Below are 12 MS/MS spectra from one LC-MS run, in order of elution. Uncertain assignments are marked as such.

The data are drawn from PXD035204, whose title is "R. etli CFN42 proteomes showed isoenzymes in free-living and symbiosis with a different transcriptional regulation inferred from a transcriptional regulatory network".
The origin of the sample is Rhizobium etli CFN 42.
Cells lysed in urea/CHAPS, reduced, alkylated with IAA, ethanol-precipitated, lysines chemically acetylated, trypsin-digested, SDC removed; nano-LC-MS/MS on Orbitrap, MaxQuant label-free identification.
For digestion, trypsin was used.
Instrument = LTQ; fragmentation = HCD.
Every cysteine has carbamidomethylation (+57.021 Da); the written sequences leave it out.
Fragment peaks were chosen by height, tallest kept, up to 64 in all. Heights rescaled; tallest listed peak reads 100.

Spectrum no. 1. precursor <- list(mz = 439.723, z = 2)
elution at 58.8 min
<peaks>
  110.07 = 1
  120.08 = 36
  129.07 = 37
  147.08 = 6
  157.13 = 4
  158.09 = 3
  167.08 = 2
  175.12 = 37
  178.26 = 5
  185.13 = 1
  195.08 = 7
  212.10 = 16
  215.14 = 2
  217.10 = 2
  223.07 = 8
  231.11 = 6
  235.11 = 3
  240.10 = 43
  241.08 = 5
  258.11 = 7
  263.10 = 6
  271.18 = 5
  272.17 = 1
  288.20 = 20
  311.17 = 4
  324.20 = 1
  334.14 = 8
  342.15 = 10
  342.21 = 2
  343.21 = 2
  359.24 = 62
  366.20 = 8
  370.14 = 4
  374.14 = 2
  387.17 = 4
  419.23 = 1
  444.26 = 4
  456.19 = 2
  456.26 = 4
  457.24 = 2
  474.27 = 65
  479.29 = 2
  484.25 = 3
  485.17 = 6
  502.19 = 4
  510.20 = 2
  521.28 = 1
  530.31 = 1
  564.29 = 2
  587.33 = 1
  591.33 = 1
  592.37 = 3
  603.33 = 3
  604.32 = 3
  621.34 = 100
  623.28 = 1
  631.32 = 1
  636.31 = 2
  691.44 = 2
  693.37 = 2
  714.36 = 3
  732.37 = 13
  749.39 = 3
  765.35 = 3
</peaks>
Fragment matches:
120.08: imm. F
157.13: int(AI-CO)
158.09: y1-NH3
175.12: y1
185.13: int(AI)
235.11: int(FD-CO)
240.10: b2-H2O
241.08: b2-NH3
258.11: b2
263.10: int(FD)
271.18: y2-NH3
288.20: y2
311.17: y5^2+
334.14: int(FDA)
342.21: y3-NH3
359.24: y3
366.20: y6-H2O^2+
387.17: b3-H2O
456.26: y4-H2O
457.24: y4-NH3
474.27: y4
502.19: b4-H2O
603.33: y5-H2O
604.32: y5-NH3
621.34: y5
732.37: y6-NH3
749.39: y6
Interpretation: EQFDAIR - very strong, 98%
Matched intensity: 75%
Residues whose order the peaks leave open: none

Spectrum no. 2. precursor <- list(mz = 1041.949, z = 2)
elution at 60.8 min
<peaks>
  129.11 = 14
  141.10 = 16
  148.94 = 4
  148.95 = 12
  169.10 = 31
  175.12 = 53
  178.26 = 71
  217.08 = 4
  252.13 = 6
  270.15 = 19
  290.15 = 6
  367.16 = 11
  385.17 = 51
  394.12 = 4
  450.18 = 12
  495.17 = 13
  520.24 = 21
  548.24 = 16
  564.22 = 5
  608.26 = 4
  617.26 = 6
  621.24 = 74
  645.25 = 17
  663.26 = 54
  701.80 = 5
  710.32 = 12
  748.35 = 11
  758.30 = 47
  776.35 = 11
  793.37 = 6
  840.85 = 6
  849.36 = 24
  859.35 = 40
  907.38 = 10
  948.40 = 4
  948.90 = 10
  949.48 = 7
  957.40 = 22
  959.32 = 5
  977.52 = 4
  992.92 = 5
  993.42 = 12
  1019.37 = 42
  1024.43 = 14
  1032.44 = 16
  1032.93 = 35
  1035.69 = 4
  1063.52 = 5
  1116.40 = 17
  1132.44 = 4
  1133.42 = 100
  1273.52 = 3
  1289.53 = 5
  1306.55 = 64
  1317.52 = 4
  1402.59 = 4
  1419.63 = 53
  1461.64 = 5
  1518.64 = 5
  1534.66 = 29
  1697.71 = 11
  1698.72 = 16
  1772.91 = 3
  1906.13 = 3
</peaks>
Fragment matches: nothing assigned
Interpretation: not identified

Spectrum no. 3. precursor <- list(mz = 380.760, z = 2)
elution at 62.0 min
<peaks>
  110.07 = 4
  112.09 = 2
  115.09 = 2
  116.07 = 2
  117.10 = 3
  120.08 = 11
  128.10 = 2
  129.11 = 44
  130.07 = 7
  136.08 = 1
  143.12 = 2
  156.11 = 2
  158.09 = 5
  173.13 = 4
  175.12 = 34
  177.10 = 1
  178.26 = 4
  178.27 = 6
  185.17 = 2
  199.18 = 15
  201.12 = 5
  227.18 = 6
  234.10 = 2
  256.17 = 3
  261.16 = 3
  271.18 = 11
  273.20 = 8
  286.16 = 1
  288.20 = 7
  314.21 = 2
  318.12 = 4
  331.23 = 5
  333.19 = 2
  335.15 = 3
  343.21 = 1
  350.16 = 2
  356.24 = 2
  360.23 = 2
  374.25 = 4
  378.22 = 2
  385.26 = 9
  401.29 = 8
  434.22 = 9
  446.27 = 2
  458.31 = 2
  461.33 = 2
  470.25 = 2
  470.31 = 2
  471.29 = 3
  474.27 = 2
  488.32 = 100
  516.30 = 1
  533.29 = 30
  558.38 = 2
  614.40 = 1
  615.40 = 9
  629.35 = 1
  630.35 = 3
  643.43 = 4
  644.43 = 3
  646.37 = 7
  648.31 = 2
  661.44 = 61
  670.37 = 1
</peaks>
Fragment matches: nothing assigned
Interpretation: no reliable match

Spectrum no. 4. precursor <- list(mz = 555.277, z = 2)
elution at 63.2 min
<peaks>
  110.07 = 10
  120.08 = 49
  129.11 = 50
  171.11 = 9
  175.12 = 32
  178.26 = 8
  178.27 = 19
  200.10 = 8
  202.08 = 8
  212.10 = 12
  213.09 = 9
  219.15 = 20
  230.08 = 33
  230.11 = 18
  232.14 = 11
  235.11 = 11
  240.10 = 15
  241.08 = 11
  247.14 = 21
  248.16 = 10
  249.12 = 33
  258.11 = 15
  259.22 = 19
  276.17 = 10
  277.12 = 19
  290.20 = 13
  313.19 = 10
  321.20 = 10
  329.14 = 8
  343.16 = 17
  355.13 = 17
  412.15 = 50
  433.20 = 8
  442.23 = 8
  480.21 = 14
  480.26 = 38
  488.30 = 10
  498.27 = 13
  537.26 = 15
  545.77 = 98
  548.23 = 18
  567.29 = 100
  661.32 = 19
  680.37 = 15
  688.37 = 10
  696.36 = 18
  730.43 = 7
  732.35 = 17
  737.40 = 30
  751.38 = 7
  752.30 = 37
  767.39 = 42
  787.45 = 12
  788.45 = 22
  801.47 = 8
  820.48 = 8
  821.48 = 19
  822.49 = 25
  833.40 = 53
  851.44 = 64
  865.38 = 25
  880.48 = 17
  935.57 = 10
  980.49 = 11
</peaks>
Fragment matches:
120.08: imm. F
171.11: int(GL)
175.12: y1
230.11: a2
240.10: b2-H2O
241.08: b2-NH3
249.12: int(FT)
258.11: b2
276.17: y2
355.13: b3-NH3
412.15: b4-NH3
480.26: y4
545.77: precursor-H2O^2+
567.29: y5
680.37: y6
737.40: y7
851.44: y8
980.49: y9
Interpretation: QENGLSGFTR as its M+1 isotope - strong, 90%
Matched intensity: 44%
Residues whose order the peaks leave open: G7-F8

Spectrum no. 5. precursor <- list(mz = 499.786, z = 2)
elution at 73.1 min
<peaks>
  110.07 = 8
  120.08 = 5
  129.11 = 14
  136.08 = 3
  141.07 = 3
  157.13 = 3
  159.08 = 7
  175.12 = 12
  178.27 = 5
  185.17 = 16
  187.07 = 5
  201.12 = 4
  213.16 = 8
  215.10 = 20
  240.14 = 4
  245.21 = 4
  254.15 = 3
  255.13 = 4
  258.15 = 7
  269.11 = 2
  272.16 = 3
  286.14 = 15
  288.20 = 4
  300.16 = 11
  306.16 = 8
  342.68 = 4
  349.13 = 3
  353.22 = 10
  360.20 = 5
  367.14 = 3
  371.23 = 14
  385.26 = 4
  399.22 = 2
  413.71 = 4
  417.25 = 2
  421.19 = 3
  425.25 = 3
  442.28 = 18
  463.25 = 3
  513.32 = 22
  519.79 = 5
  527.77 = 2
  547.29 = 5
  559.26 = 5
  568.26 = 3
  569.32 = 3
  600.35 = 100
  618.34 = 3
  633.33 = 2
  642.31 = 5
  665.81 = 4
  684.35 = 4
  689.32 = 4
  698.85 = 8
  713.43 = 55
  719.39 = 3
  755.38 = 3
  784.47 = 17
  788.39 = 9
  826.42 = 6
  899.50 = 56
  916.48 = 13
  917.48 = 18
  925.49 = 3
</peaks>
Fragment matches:
159.08: a2
175.12: y1
187.07: b2
254.15: int(IAS-H2O)
258.15: a3
272.16: int(IAS)
286.14: b3
371.23: a4
399.22: b4
425.25: y4-NH3
442.28: y4
600.35: y6
713.43: y7
Interpretation: GEVIASPAVR - moderate, 70% / other - very weak, 30%

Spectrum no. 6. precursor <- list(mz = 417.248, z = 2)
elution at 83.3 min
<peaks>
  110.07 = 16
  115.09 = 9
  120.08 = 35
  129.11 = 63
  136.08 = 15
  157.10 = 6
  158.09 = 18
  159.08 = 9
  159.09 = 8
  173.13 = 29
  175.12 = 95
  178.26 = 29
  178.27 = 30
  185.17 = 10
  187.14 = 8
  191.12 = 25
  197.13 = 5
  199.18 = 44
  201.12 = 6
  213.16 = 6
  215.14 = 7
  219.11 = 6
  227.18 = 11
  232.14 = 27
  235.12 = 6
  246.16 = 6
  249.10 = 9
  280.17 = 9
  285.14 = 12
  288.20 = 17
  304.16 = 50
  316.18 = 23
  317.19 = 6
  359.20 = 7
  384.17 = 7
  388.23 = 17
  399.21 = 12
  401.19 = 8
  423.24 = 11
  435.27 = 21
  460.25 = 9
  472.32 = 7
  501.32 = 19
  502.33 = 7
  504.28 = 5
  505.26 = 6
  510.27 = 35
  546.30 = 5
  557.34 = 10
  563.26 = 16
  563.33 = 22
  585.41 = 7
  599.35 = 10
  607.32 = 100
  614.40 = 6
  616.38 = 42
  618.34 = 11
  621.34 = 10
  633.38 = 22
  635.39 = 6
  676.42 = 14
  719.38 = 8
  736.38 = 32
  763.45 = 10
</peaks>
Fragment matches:
120.08: imm. F
158.09: y1-NH3
175.12: y1
199.18: a2
227.18: b2
304.16: y5^2+
423.24: y3
510.27: y4
607.32: y5
Interpretation: ILPSFTR - weak, 40% / other - weak, 60%

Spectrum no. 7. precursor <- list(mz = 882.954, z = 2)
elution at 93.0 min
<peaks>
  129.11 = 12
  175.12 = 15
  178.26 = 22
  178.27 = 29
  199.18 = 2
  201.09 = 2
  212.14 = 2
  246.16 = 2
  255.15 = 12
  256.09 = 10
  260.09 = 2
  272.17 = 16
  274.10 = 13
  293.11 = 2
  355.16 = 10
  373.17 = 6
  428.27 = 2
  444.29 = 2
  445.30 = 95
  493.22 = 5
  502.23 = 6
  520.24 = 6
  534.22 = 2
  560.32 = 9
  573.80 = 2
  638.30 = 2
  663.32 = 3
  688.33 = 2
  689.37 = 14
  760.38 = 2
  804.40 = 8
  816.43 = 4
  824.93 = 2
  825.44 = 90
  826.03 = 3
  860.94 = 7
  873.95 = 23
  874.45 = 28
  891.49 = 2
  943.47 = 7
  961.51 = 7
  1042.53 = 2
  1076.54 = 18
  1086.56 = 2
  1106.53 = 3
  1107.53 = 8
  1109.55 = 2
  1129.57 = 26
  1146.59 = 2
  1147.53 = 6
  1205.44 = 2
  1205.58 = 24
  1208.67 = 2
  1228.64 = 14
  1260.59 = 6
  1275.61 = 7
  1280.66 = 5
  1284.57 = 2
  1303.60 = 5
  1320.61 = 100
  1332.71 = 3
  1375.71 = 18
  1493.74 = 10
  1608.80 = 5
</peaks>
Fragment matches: nothing assigned
Interpretation: unidentified

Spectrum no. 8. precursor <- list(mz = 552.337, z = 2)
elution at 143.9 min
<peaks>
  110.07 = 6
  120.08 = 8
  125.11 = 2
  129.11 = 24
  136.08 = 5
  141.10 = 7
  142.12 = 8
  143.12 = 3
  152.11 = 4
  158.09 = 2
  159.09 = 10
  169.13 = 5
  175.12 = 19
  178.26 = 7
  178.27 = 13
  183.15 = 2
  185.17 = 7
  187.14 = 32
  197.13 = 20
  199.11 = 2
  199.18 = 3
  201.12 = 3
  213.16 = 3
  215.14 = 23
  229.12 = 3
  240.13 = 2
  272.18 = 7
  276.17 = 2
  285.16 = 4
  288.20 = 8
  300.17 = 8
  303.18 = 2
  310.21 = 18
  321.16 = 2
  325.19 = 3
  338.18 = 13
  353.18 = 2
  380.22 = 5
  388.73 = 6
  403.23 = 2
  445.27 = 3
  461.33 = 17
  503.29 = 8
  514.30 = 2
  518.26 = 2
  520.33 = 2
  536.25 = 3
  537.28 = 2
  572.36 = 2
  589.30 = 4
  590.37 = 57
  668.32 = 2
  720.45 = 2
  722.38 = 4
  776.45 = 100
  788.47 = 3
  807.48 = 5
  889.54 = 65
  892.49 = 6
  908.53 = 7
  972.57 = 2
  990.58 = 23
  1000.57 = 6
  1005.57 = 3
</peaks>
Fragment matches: nothing assigned
Interpretation: unidentified

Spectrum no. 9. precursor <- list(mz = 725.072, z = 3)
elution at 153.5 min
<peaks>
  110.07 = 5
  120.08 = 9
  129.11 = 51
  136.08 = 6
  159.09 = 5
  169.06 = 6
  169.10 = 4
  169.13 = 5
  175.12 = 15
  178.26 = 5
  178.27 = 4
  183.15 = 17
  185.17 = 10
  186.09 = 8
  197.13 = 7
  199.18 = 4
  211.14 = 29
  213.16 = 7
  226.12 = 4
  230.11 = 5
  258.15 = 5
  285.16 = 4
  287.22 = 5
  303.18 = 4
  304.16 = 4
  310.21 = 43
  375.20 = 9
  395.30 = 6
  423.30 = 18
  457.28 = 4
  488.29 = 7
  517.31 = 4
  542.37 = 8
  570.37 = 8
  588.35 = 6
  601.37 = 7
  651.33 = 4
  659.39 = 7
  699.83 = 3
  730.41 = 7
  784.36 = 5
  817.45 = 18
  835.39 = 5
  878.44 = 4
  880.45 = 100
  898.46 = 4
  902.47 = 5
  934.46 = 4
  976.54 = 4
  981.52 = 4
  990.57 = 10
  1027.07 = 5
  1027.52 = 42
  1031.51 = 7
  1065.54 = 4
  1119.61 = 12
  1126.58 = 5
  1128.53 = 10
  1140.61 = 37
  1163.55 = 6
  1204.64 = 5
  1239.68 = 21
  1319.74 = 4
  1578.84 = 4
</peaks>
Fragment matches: nothing assigned
Interpretation: no peptide assigned

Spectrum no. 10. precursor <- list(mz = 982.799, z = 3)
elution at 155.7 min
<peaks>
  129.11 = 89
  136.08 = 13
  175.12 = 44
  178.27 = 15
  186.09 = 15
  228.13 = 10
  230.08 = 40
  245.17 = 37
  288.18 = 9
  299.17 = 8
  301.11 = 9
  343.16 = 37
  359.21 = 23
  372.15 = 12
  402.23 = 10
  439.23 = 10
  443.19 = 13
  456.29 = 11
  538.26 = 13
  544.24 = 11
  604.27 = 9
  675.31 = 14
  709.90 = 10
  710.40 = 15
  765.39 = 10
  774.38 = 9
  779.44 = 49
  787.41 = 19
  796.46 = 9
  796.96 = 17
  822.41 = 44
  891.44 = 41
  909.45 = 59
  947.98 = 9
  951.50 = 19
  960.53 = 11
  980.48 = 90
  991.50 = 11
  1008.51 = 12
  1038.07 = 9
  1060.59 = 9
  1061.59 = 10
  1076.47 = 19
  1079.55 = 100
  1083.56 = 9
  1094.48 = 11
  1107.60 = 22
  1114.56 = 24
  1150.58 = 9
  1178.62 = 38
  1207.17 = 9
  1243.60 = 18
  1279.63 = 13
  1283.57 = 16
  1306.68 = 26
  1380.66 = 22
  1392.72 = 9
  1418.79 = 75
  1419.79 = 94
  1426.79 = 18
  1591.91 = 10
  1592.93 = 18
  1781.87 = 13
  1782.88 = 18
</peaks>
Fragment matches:
136.08: imm. Y
175.12: y1
186.09: b2
228.13: int(NL)
299.17: int(AGAV)
301.11: b3
372.15: b4
443.19: b5
538.26: y4
544.24: b6
765.39: y6
822.41: y7
891.44: y8-H2O
909.45: y8
980.48: y9
991.50: y20-H2O^2+
1076.47: b12-H2O
1079.55: y10
1094.48: b12
1178.62: y11
1243.60: y26-H2O^2+
1306.68: y13
Interpretation: NADAATGGTTSFPYTGGAGAVVASGNLTFDR - very strong, 99%
Matched intensity: 41%
Residues whose order the peaks leave open: N1-A2, G7-F12, P13-A18, G19-A20, N26-L27, T28-D30

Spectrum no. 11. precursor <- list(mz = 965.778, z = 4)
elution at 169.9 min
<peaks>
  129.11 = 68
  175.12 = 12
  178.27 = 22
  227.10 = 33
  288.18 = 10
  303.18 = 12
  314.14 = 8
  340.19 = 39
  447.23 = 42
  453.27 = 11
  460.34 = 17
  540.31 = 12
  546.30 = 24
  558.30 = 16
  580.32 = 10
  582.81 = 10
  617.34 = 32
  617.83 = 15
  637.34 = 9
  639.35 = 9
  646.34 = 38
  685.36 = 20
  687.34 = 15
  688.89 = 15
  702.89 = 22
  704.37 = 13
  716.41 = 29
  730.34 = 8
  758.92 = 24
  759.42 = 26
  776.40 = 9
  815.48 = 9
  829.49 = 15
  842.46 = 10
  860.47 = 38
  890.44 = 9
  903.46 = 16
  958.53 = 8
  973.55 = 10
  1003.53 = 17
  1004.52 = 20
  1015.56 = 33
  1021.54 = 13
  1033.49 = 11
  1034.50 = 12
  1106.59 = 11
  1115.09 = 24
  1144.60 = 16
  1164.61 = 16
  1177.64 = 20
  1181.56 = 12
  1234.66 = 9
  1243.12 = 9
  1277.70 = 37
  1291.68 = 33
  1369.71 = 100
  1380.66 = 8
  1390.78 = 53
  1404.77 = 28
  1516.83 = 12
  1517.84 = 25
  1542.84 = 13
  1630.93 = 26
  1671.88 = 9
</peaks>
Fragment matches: nothing assigned
Interpretation: not identified

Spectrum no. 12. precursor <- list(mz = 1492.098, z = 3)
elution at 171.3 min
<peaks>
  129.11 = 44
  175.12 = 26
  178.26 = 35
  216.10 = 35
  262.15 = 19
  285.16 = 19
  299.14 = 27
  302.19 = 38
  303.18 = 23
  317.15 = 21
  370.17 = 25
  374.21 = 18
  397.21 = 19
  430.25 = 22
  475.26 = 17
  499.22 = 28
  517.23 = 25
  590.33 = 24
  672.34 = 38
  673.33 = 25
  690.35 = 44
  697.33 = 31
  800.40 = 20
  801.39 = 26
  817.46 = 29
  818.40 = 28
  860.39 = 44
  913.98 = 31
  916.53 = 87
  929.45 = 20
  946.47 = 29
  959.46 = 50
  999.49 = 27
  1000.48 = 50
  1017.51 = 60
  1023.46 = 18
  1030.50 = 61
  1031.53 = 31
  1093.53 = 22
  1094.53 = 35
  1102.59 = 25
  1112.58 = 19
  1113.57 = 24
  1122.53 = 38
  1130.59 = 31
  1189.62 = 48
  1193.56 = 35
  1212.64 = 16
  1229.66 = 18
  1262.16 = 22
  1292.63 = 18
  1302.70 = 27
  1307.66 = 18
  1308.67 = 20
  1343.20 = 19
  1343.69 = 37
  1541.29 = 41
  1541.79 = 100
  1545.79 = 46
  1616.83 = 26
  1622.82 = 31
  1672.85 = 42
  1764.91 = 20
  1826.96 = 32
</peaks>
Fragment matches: nothing assigned
Interpretation: unknown